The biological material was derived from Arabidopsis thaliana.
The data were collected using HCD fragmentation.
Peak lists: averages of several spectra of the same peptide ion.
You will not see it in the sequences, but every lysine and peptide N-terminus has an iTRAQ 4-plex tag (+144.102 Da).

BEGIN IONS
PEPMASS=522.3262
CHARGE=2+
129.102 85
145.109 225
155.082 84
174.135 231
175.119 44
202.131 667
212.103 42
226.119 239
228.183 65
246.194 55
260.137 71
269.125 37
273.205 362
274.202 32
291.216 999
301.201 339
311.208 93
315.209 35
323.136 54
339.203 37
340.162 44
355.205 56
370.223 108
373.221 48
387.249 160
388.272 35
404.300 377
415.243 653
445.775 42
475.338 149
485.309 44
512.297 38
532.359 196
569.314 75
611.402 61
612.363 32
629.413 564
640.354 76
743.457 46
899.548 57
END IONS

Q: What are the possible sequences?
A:
1) GVNPGAIK - very strong

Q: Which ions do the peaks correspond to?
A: [(145.11, "intact tag"), (155.08, "PG internal"), (174.14, "a1"), (202.13, "b1"), (212.10, "NP internal"), (226.12, "PGA internal"), (269.13, "NPG internal"), (273.21, "a2"), (291.22, "y1"), (301.20, "b2"), (315.21, "y5++"), (339.20, "PGAI internal"), (340.16, "NPGA internal"), (387.25, "a3"), (404.30, "y2"), (415.24, "b3"), (475.34, "y3"), (512.30, "b4"), (532.36, "y4"), (569.31, "b5"), (612.36, "a6"), (629.41, "y5"), (640.35, "b6"), (743.46, "y6")]

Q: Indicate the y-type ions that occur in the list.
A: y1, y2, y3, y4, y5 and y6.

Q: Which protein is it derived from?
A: Myrosinase 1 (TGG1, P37702), residues 130 to 137.

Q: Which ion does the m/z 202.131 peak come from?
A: Ion b1 is the peak at m/z 202.131: the first residue (G), charge 1+.